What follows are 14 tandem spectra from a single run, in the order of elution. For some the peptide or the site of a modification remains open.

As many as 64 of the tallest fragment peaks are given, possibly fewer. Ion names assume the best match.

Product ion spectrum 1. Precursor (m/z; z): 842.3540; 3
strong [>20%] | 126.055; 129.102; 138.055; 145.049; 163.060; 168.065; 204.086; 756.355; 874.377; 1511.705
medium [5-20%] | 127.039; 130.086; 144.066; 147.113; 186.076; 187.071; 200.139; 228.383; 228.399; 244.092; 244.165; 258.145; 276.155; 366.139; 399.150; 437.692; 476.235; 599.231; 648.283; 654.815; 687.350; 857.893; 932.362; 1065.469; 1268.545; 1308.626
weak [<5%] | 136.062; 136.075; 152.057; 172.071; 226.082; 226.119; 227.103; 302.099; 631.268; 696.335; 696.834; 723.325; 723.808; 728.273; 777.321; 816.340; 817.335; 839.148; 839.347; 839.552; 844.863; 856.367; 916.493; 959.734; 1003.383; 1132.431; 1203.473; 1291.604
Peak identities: 147.113 y1, 244.165 y2, 687.350 y6, 916.493 y8, 1065.469 b9, 129.102 y1-H2O, 130.086 y1-NH3, 138.055 oxonium HexNAc fragment, 144.066 oxonium HexNAc fragment, 168.065 oxonium HexNAc-2H2O, 186.076 oxonium HexNAc-H2O, 204.086 oxonium HexNAc, 366.139 oxonium HexHexNAc, 654.815 Y0^2, 756.355 Y1^2, 857.893 Y2^2, 1308.626 Y0, 1511.705 Y1, 136.075 Imm-Y
Candidate: YN[Glycan:HexNAc2Hex5]DTKPC[Carbamidomethyl]SVPK 90%
Modifications: an N-glycan of composition HexNAc2Hex5 on N2 and carbamidomethylation on C7
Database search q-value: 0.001
Order not shown by the fragments: Y1-D3, T4-K5, P6-V9

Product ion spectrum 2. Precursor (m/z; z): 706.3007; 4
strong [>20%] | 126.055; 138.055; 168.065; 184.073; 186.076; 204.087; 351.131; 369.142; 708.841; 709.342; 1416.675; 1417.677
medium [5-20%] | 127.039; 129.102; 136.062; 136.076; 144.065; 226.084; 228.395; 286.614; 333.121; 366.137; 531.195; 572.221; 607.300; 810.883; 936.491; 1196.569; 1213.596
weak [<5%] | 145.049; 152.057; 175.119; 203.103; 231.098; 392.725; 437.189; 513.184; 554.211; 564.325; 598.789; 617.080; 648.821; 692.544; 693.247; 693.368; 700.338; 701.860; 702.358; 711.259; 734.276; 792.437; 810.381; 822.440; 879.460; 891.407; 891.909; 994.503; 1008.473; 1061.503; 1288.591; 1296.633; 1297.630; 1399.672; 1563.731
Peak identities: 564.325 y4, 693.368 y5, 792.437 y6, 879.460 y7, 936.491 y8, 129.102 y1-H2O, 138.055 oxonium HexNAc fragment, 144.065 oxonium HexNAc fragment, 168.065 oxonium HexNAc-2H2O, 186.076 oxonium HexNAc-H2O, 204.087 oxonium HexNAc, 366.137 oxonium HexHexNAc, 607.300 Y0^2, 708.841 Y1^2, 810.381 Y2^2, 891.407 Y3^2, 1213.596 Y0, 1416.675 Y1, 136.076 Imm-Y, 709.342 Y1^2 13C, 810.883 Y2^2 13C, 891.909 Y3^2 13C, 1417.677 Y1 13C
Candidate: YN[Glycan:HexNAc4Hex4Fuc1]GSVEFNRK via the M+2 peak 90%
Modifications: an N-glycan of composition HexNAc4Hex4Fuc1 on N2
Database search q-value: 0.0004
Order not shown by the fragments: Y1-N2, F7-K10

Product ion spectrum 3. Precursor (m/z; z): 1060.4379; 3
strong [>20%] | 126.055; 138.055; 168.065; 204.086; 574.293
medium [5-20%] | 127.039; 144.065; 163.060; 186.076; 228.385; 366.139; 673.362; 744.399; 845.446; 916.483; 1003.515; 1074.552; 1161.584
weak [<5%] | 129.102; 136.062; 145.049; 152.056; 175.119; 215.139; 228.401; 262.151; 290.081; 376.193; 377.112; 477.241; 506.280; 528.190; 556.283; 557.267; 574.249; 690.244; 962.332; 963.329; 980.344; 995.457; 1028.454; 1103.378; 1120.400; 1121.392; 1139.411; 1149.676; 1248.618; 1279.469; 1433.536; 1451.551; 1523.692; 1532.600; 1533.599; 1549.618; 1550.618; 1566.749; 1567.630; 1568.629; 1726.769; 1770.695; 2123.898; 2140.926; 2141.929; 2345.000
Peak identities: -
Candidate: not identified

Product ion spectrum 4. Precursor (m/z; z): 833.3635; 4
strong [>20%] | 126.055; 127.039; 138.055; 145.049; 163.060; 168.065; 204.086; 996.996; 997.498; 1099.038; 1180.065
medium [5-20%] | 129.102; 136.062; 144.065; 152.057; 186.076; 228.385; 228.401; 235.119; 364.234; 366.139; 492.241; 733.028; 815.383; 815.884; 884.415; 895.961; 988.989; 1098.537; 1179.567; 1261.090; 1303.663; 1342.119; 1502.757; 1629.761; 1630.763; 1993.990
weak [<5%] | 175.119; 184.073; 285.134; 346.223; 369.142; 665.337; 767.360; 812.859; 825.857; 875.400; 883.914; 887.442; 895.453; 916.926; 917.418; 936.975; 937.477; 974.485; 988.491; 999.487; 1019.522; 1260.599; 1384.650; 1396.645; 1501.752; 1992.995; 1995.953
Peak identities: 175.119 y1, 235.119 y6^3, 364.234 b3, 974.485 b8, 1501.752 b13, 346.223 b3-H2O, 138.055 oxonium HexNAc fragment, 144.065 oxonium HexNAc fragment, 168.065 oxonium HexNAc-2H2O, 186.076 oxonium HexNAc-H2O, 204.086 oxonium HexNAc, 366.139 oxonium HexHexNAc, 895.453 Y0^2, 996.996 Y1^2, 1098.537 Y2^2, 1179.567 Y3^2, 1260.599 Y4^2, 1992.995 Y1, 1099.038 Y2^2 13C, 1993.990 Y1 13C
Candidate: LIHPHFNDLNKGDN[Glycan:HexNAc2Hex7]R 90%
Modifications: an N-glycan of composition HexNAc2Hex7 on N14
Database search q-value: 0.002
Order not shown by the fragments: L1-H3, P4-D8, N10-D13

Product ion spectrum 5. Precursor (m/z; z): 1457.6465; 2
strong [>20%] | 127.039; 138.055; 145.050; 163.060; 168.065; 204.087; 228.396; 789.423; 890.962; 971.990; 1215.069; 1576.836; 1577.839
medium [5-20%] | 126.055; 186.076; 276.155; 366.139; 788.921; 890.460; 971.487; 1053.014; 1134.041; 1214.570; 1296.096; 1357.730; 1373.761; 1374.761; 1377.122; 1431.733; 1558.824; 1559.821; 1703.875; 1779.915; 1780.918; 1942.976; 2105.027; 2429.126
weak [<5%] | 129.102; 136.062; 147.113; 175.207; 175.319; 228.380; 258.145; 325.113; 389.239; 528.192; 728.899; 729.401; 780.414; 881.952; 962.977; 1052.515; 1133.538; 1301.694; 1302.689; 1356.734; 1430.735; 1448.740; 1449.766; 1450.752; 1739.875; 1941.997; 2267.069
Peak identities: 147.113 y1, 276.155 y2, 389.239 y3, 129.102 y1-H2O, 258.145 y2-H2O, 138.055 oxonium HexNAc fragment, 168.065 oxonium HexNAc-2H2O, 186.076 oxonium HexNAc-H2O, 204.087 oxonium HexNAc, 366.139 oxonium HexHexNAc, 528.192 oxonium Hex2HexNAc, 788.921 Y1^2, 890.460 Y2^2, 971.487 Y3^2, 1052.515 Y4^2, 1133.538 Y5^2, 1373.761 Y0, 1576.836 Y1, 1779.915 Y2, 1941.997 Y3, 789.423 Y1^2 13C, 890.962 Y2^2 13C, 971.990 Y3^2 13C, 1374.761 Y0 13C, 1577.839 Y1 13C
Candidate: QRIQN[Glycan:HexNAc2Hex7]LTMIEK 90%
Modifications: an N-glycan of composition HexNAc2Hex7 on N5
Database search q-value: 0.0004
Order not shown by the fragments: Q1-M8

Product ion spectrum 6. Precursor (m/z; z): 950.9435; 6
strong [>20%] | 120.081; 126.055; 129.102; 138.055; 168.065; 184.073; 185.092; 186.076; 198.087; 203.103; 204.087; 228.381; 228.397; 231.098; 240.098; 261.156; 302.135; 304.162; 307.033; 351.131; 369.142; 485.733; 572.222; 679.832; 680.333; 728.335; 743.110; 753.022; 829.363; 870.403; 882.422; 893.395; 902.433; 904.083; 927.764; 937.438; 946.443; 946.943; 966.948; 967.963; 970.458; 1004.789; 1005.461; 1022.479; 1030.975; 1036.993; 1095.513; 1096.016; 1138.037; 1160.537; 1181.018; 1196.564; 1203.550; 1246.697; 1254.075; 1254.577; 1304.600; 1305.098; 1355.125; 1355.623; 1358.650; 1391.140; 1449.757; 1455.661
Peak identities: -
Candidate: no confident match

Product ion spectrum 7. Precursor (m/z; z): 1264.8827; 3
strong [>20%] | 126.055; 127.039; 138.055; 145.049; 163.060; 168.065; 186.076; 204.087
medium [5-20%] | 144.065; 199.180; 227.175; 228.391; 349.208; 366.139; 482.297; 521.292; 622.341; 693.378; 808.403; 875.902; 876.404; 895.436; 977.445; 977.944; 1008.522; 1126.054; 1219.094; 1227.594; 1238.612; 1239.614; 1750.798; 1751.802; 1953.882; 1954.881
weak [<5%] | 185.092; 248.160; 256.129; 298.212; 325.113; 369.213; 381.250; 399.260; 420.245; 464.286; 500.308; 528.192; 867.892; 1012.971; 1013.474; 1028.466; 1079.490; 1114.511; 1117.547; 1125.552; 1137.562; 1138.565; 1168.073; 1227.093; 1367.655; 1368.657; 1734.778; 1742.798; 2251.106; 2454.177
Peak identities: 248.160 y2, 349.208 y3, 420.245 y4, 521.292 y5, 622.341 y6, 693.378 y7, 808.403 y8, 895.436 y9, 1008.522 y10, 1137.562 y11, 1238.612 y12, 1367.655 y13, 1750.798 y17, 875.902 y17^2, 227.175 b2, 298.212 b3, 399.260 b4, 500.308 b5, 381.250 b4-H2O, 482.297 b5-H2O, 199.180 a2, 138.055 oxonium HexNAc fragment, 144.065 oxonium HexNAc fragment, 168.065 oxonium HexNAc-2H2O, 186.076 oxonium HexNAc-H2O, 204.087 oxonium HexNAc, 366.139 oxonium HexHexNAc, 528.192 oxonium Hex2HexNAc, 1125.552 Y0^2, 1227.093 Y1^2, 876.404 y17^2 13C, 1126.054 Y0^2 13C, 1138.565 y11 13C, 1227.594 Y1^2 13C, 1239.614 y12 13C, 1368.657 y13 13C, 1751.802 y17 13C
Candidate: LIATTPDGN[Glycan:HexNAc2Hex7]ETELSDATTATTK via the M+2 peak 90%
Modifications: an N-glycan of composition HexNAc2Hex7 on N9
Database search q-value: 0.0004
Order not shown by the fragments: P6-N9, T21-K22

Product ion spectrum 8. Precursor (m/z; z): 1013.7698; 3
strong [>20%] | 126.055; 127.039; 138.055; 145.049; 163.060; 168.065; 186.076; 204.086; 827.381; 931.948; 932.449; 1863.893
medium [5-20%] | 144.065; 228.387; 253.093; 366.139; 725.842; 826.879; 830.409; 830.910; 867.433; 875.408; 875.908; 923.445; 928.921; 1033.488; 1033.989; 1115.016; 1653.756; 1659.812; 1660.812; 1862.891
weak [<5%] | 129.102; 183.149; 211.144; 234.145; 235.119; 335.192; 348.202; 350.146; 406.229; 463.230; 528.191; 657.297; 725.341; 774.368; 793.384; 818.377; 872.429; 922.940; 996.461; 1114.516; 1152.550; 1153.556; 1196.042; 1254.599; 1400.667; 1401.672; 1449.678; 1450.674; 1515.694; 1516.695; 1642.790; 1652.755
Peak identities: 234.145 y2, 335.192 y3, 406.229 y4, 793.384 y7, 1449.678 y13, 725.341 y13^2, 211.144 b2, 348.202 b3, 463.230 b4, 867.433 b8, 1254.599 b11, 129.102 y1-H2O, 932.449 y9-NH3, 1033.488 y10-NH3, 183.149 a2, 138.055 oxonium HexNAc fragment, 144.065 oxonium HexNAc fragment, 168.065 oxonium HexNAc-2H2O, 186.076 oxonium HexNAc-H2O, 204.086 oxonium HexNAc, 366.139 oxonium HexHexNAc, 528.191 oxonium Hex2HexNAc, 830.409 Y0^2, 931.948 Y1^2, 1114.516 Y3^2, 1659.812 Y0, 1862.891 Y1, 235.119 internal PH, 253.093 internal HD, 350.146 internal PHD, 725.842 y13^2 13C, 830.910 Y0^2 13C, 1115.016 Y3^2 13C, 1450.674 y13 13C, 1660.812 Y0 13C, 1863.893 Y1 13C
Candidate: IPHDFTGVSWN[Glycan:HexNAc2Hex6]ATSK via the M+1 peak 90%
Modifications: an N-glycan of composition HexNAc2Hex6 on N11
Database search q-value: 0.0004
Order not shown by the fragments: I1-P2, F5-V8, S9-N11, S14-K15

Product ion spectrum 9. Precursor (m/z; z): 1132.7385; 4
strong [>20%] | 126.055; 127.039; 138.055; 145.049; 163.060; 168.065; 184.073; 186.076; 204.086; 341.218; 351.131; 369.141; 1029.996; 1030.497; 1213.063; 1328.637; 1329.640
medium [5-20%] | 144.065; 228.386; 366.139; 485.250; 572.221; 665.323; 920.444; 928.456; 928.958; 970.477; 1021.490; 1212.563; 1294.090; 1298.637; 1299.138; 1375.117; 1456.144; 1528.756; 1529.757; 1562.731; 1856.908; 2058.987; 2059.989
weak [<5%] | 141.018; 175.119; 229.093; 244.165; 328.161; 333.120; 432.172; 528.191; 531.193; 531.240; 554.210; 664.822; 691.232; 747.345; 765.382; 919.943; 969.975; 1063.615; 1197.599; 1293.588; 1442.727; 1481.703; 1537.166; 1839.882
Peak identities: 175.119 y1, 485.250 y3, 747.345 y5, 1328.637 y10, 664.822 y10^2, 1528.756 y12, 229.093 b2, 328.161 b3, 138.055 oxonium HexNAc fragment, 144.065 oxonium HexNAc fragment, 168.065 oxonium HexNAc-2H2O, 186.076 oxonium HexNAc-H2O, 204.086 oxonium HexNAc, 366.139 oxonium HexHexNAc, 528.191 oxonium Hex2HexNAc, 928.456 Y0^2, 1029.996 Y1^2, 1212.563 Y3^2, 1293.588 Y4^2, 2058.987 Y1, 665.323 y10^2 13C, 928.958 Y0^2 13C, 1030.497 Y1^2 13C, 1329.640 y10 13C, 1529.757 y12 13C
Candidate: NNVSLPQNNKFDFYR with an N-glycan of about 2670 Da, composition not settled, taking the precursor as the M+2 isotope peak 90%

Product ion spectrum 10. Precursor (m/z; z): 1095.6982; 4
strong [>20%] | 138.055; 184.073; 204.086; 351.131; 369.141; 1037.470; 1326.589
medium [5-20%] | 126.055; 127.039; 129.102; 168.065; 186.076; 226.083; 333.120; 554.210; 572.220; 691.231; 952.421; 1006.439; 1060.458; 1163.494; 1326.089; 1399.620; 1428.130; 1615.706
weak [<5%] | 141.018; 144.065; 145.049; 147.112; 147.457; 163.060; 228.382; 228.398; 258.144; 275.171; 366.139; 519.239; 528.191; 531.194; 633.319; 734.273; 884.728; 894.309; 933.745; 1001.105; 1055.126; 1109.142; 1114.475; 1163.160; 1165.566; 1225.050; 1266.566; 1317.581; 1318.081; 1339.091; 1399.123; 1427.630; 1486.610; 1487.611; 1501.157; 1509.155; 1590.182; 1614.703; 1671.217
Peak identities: 147.112 y1, 275.171 y2, 633.319 y6, 1037.470 y9, 519.239 y9^2, 1165.566 y10, 129.102 y1-H2O, 258.144 y2-NH3, 138.055 oxonium HexNAc fragment, 144.065 oxonium HexNAc fragment, 168.065 oxonium HexNAc-2H2O, 186.076 oxonium HexNAc-H2O, 204.086 oxonium HexNAc, 366.139 oxonium HexHexNAc, 528.191 oxonium Hex2HexNAc, 1326.089 Y1^2, 1399.123 Y1+Fuc^2, 1427.630 Y2^2, 1326.589 Y1^2 13C, 1399.620 Y1+Fuc^2 13C, 1428.130 Y2^2 13C
Candidate: NC[Carbamidomethyl]FRN[Glycan:HexNAc4Hex6Fuc1]MTEMVKPC[Carbamidomethyl]FSAAEQK via the M+1 peak 90%
Modifications: carbamidomethylation on C2, an N-glycan of composition HexNAc4Hex6Fuc1 on N5 and carbamidomethylation on C13
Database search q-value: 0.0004
Order not shown by the fragments: N1-V10, P12-F14, S15-E18

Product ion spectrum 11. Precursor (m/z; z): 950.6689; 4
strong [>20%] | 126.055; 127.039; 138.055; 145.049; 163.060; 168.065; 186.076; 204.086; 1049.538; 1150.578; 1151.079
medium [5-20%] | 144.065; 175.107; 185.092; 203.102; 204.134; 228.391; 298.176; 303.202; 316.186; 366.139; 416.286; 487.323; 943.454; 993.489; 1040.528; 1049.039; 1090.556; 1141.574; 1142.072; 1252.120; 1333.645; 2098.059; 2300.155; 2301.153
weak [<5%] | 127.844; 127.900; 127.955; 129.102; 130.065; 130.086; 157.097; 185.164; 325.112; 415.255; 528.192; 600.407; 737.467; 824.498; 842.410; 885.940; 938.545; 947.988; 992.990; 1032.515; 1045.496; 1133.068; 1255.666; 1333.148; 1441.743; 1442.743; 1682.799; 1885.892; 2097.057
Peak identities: 204.134 y2, 303.202 y3, 416.286 y4, 487.323 y5, 600.407 y6, 737.467 y7, 824.498 y8, 938.545 y9, 947.988 y17^2, 203.102 b2, 316.186 b3, 415.255 b4, 1045.496 b9, 129.102 y1-H2O, 130.086 y1-NH3, 185.092 b2-H2O, 298.176 b3-H2O, 175.107 a2, 138.055 oxonium HexNAc fragment, 144.065 oxonium HexNAc fragment, 168.065 oxonium HexNAc-2H2O, 186.076 oxonium HexNAc-H2O, 204.086 oxonium HexNAc, 366.139 oxonium HexHexNAc, 528.192 oxonium Hex2HexNAc, 1049.039 Y0^2, 1150.578 Y1^2, 1252.120 Y2^2, 1333.148 Y3^2, 2097.057 Y0, 2300.155 Y1, 157.097 internal VG, 1049.538 Y0^2 13C, 1151.079 Y1^2 13C, 1333.645 Y3^2 13C, 2098.059 Y0 13C, 2301.153 Y1 13C
Candidate: TTLVDNNTWNNSHIALVGK and an N-glycan of composition HexNAc2Hex8 (+1702.581 Da), position not fixed by the fragments 90%

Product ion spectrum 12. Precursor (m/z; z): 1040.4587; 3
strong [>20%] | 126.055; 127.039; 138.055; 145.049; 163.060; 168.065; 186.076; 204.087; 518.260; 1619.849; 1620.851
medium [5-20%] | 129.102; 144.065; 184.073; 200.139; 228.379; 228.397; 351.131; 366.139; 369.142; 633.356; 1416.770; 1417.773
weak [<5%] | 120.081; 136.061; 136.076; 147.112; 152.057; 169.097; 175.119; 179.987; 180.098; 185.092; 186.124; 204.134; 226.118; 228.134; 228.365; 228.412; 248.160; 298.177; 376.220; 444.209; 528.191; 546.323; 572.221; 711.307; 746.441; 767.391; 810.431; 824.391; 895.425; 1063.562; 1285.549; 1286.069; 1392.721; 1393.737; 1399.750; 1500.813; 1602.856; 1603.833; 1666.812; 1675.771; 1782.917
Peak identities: 147.112 y1, 248.160 y2, 376.220 y3, 546.323 y5, 633.356 y6, 746.441 y7, 228.134 b2, 444.209 b4, 129.102 y1-H2O, 180.098 y3-NH3^2, 767.391 b7-NH3, 200.139 a2, 138.055 oxonium HexNAc fragment, 144.065 oxonium HexNAc fragment, 168.065 oxonium HexNAc-2H2O, 186.076 oxonium HexNAc-H2O, 204.087 oxonium HexNAc, 366.139 oxonium HexHexNAc, 528.191 oxonium Hex2HexNAc, 810.431 Y1^2, 1416.770 Y0, 1619.849 Y1, 1417.773 Y0 13C, 1620.851 Y1 13C
Candidate: NLDTLN[Glycan:HexNAc2Hex8]LSGIQTK 90%
Modifications: an N-glycan of composition HexNAc2Hex8 on N6
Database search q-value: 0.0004
From protein: SFRICE_018658 (SFRICE_018658, A0A2H1WDY9)
Order not shown by the fragments: N1-L2, D3-T4, L5-N6, G9-I10

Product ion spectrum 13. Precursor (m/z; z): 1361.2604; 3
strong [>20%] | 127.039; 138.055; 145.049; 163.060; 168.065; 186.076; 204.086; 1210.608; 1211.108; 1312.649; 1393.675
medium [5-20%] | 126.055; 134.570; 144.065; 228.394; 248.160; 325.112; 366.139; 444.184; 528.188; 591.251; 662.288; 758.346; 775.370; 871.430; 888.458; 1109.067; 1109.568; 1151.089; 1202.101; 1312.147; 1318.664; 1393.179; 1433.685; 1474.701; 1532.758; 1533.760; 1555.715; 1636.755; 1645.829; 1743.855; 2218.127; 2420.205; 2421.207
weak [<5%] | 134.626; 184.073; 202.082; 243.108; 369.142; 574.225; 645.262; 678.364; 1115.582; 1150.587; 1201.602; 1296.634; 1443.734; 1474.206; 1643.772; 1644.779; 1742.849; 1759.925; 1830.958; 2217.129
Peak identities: 248.160 y2, 1115.582 y10, 202.082 b2, 444.184 b4, 591.251 b5, 662.288 b6, 775.370 b7, 888.458 b8, 1296.634 b12, 1643.772 b15, 1742.849 b16, 1312.649 y12-NH3, 184.073 b2-H2O, 574.225 b5-NH3, 645.262 b6-NH3, 758.346 b7-NH3, 871.430 b8-NH3, 138.055 oxonium HexNAc fragment, 144.065 oxonium HexNAc fragment, 168.065 oxonium HexNAc-2H2O, 186.076 oxonium HexNAc-H2O, 204.086 oxonium HexNAc, 366.139 oxonium HexHexNAc, 528.188 oxonium Hex2HexNAc, 1109.067 Y0^2, 1210.608 Y1^2, 1312.147 Y2^2, 1393.179 Y3^2, 1474.206 Y4^2, 2217.129 Y0, 2420.205 Y1, 243.108 internal NQ, 1109.568 Y0^2 13C, 1211.108 Y1^2 13C, 1393.675 Y3^2 13C, 1474.701 Y4^2 13C, 1644.779 b15 13C, 1743.855 b16 13C, 2218.127 Y0 13C, 2421.207 Y1 13C
Candidate: SNQNFALIVDGHFAEVN[Glycan:HexNAc2Hex9]ITK 90%
Modifications: an N-glycan of composition HexNAc2Hex9 on N17
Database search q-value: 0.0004
From protein: Protein bark beetle isoform X1 (LOC118265475, A0A9R0EH76)
Order not shown by the fragments: S1-N2, Q3-N4, V9-D10, G11-H12, F13-E15, N17-I18, T19-K20

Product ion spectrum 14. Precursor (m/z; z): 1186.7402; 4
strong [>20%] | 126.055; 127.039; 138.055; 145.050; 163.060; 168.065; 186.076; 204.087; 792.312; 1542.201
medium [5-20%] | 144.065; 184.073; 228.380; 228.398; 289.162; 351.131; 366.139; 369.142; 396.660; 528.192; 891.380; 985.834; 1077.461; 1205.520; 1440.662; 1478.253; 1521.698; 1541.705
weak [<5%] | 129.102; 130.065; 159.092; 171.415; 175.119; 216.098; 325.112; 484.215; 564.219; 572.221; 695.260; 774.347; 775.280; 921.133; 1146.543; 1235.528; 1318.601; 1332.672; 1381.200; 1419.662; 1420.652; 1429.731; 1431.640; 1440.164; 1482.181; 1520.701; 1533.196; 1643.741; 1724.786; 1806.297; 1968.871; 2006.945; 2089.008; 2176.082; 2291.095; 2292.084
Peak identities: 175.119 y1, 289.162 y2, 564.219 y4, 695.260 y5, 792.312 y6, 396.660 y6^2, 891.380 y7, 1077.461 y8, 1205.520 y9, 1318.601 y10, 1419.662 y11, 1520.701 y12, 216.098 b2, 775.280 y6-NH3, 138.055 oxonium HexNAc fragment, 144.065 oxonium HexNAc fragment, 168.065 oxonium HexNAc-2H2O, 186.076 oxonium HexNAc-H2O, 204.087 oxonium HexNAc, 366.139 oxonium HexHexNAc, 528.192 oxonium Hex2HexNAc, 1440.164 Y0^2, 1541.705 Y1^2, 159.092 Imm-W, 1440.662 Y0^2 13C, 1521.698 y12 13C
Candidate: TNEGFLEYYN[Glycan:HexNAc2Hex9]KTTLQWVPMC[Carbamidomethyl]DNR 90%
Modifications: an N-glycan of composition HexNAc2Hex9 on N10 and carbamidomethylation on C20
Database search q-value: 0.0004
Order not shown by the fragments: T1-N2, E3-K11, C20-D21

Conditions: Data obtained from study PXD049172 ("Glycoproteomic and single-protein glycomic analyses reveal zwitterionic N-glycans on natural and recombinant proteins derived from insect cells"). Species in the dataset: Spodoptera frugiperda and Trichoplusia ni. Qualitative glycoproteomic survey of the native N-glycoproteome of insect cell lines used for recombinant protein production, looking for non-human glycan features such as phosphorylcholine and glucuronic acid. Whole-cell tryptic digests were enriched for glycopeptides by ion-pairing HILIC, and individual fractions were analysed by LC-MS/MS. These runs are fractions of a single pooled Sf9 sample. Sf9 cells grown 4 days in plain IPL-41 medium, lysed in urea, reduced, alkylated and trypsin-digested; C18-SPE cleanup, then IP-HILIC (TSK-Amide 80) glycopeptide fractionation; data-dependent nanoLC-ESI-MS/MS on an Orbitrap Exploris 480. Recorded for this sample: strain: Sf9; material: whole cell lysate; medium: IPL-41 medium without additives; time: 4 days; extract: tryptic glycopeptides, IP-HILIC enriched; fraction: IP-HILIC fraction 35. Digestion protease: trypsin. What were the spectra measured on? Orbitrap Exploris 480.